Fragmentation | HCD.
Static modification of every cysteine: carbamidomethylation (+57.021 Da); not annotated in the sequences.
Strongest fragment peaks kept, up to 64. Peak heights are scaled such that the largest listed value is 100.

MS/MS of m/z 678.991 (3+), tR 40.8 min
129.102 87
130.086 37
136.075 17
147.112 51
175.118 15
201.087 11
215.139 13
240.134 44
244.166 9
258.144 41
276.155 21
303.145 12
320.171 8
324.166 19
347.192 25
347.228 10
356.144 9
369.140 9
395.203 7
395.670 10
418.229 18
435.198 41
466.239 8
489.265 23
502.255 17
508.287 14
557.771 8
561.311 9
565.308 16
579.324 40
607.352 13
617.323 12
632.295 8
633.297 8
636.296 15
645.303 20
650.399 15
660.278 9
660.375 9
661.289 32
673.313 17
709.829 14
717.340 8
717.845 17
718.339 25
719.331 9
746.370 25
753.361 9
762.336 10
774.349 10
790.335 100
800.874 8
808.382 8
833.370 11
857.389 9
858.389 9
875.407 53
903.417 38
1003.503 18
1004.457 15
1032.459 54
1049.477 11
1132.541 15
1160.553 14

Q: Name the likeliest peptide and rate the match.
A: YRDPEEIEKEEQAAAEK
Probability correct: 99%

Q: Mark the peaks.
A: 129.102 -> y1-H2O | 130.086 -> y1-NH3 | 136.075 -> Y immonium | 147.112 -> y1 | 201.087 -> internal-AE | 258.144 -> y2-H2O | 276.155 -> y2 | 303.145 -> b2-NH3 | 320.171 -> b2 | 347.192 -> y3 | 356.144 -> internal-PEE | 395.670 -> b6++ | 418.229 -> y4 | 435.198 -> b3 | 489.265 -> y5 | 502.255 -> y9++ | 557.771 -> y10-H2O++ | 617.323 -> y6 | 633.297 -> a5 | 636.296 -> b10-H2O++ | 645.303 -> b10++ | 661.289 -> b5 | 673.313 -> precursor-NH3+++ | 709.829 -> b11++ | 746.370 -> y7 | 762.336 -> a6 | 790.335 -> b6 | 875.407 -> y8 | 903.417 -> b7 | 1003.503 -> y9 | 1032.459 -> b8 | 1132.541 -> y10 | 1160.553 -> b9

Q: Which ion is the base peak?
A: It is b6 at m/z 790.335: the first 6 residues (YRDPEE), charge 1+.